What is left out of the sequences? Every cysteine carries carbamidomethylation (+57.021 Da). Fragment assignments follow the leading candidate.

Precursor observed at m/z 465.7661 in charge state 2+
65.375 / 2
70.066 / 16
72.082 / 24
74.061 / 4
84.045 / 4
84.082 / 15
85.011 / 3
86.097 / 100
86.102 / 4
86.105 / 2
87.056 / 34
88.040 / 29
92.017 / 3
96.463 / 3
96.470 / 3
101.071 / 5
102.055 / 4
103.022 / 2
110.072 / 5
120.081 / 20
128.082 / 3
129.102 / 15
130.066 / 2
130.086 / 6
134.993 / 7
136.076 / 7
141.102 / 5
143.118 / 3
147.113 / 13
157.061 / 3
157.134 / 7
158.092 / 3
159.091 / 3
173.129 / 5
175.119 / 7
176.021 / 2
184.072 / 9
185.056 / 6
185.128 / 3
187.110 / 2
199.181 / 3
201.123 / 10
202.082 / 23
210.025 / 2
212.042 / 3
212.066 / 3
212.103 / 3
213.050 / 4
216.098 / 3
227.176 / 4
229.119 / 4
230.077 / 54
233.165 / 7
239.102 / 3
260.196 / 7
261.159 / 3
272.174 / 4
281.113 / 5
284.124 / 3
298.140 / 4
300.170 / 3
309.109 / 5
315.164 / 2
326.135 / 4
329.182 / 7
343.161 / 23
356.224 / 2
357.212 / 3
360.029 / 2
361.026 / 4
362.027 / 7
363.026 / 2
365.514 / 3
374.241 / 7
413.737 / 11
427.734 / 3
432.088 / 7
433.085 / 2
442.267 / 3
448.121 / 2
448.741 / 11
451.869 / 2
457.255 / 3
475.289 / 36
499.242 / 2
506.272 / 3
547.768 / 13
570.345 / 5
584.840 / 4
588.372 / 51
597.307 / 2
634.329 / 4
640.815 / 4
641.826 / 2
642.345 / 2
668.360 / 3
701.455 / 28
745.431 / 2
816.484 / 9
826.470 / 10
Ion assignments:
147.113	y1 +K
260.196	y2 +L
374.241	y3 +N
475.289	y4 +T
588.372	y5 +L
701.455	y6 +L
816.484	y7 +D
230.077	b2 +ND
343.161	b3 +L
129.102	y1-H2O
130.086	y1-NH3
357.212	y3-NH3
212.066	b2-H2O
213.050	b2-NH3
326.135	b3-NH3
87.056	a1
202.082	a2
315.164	a3
457.255	parent-NH3^2
199.181	internal LL-CO
201.123	internal DL-CO
216.098	internal TN
227.176	internal LL
229.119	internal DL
329.182	internal LTN
442.267	internal LLTN
74.061	immonium T
84.082	immonium K-NH3
86.097	immonium L/I
88.040	immonium D
Best hit: NDLLTNLK [0.99]
Precursor error: -0.6 ppm
Matched intensity: 60%
Backbone bonds with an ion: 7 of 7
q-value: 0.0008
Organism: Pristionchus pacificus

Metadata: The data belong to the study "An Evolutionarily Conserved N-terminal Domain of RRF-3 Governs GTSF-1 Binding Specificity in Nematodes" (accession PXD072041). The study covers Caenorhabditis briggsae and Pristionchus pacificus. Sample conditions: material: whole animals (gravid adults); genotype: wild type; treatment: IgG control (rabbit IgG); time: adult; extract: immunoprecipitation. Digestion: trypsin. Which instrument and fragmentation? Q Exactive Plus and HCD.